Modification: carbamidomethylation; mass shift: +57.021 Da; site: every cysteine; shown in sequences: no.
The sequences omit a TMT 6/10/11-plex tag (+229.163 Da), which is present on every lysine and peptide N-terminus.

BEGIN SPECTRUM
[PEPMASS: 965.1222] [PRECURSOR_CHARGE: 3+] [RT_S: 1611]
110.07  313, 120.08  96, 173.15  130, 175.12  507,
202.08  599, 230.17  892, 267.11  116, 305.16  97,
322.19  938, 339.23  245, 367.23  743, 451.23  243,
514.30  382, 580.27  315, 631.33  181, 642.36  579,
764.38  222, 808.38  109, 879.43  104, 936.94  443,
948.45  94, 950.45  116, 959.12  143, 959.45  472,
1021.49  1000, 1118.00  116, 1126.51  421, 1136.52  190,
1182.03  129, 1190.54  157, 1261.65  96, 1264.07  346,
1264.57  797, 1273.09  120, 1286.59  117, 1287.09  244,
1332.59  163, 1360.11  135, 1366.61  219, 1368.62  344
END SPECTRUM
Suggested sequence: no reliable match
Neutral mass: 2892.345 Da

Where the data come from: Source organism: Chryseobacterium sp. P567. The sample: strain: WX1; material: cells; time: 24 h; medium: doxycycline degradation medium. The peptides come from proteins digested with trypsin. The instrument was Orbitrap Exploris 480, and the fragmentation method was HCD.